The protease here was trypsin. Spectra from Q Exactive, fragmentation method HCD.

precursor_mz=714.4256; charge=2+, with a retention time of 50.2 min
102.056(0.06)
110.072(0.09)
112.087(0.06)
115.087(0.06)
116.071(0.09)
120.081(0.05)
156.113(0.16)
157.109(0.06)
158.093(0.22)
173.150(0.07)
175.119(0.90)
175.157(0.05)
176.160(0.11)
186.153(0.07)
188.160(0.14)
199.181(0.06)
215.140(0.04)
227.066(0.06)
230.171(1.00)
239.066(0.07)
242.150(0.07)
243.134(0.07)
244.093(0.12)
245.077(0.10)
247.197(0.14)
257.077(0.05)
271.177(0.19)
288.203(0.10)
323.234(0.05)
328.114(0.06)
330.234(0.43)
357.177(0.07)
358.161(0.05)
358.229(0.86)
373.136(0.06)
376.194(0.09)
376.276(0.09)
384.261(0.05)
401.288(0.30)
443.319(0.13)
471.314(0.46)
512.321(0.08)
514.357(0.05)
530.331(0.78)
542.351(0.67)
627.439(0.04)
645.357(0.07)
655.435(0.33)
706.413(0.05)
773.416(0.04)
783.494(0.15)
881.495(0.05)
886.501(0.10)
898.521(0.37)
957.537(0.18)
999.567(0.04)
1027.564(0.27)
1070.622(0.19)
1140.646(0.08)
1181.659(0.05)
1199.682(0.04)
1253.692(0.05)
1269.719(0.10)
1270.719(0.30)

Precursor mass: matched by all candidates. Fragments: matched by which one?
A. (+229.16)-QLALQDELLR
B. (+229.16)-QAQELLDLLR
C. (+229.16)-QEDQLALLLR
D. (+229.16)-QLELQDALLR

Answer: A
The b and y ion matches total 17 for A, 8 for B, 7 for C and 9 for D.

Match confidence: confident
Annotation: 175.119 is y1+; 288.203 is y2+; 401.288 is y3+; 530.331 is y4+; 645.357 is y5+; 773.416 is y6+; 886.501 is y7+; 957.537 is y8+; 1070.622 is y9+; 358.229 is b1+; 471.314 is b2+; 542.351 is b3+; 655.435 is b4+; 783.494 is b5+; 898.521 is b6+; 1027.564 is b7+; 1140.646 is b8+; 157.109 is y1-H2O+; 158.093 is y1-NH3+; 271.177 is y2-NH3+; 384.261 is y3-NH3+; 512.321 is y4-H2O+; 881.495 is b6-NH3+; 330.234 is a1+; 443.319 is a2+; 514.357 is a3+; 627.439 is a4+; 999.567 is a7+; 215.140 is internal EL-CO; 227.066 is internal DE-H2O; 242.150 is internal LQ; 243.134 is internal EL; 244.093 is internal QD; 245.077 is internal DE; 357.177 is internal LQD; 358.161 is internal DEL; 373.136 is internal QDE; 102.056 is immonium E; 112.087 is immonium R-NH3; 230.171 is intact tag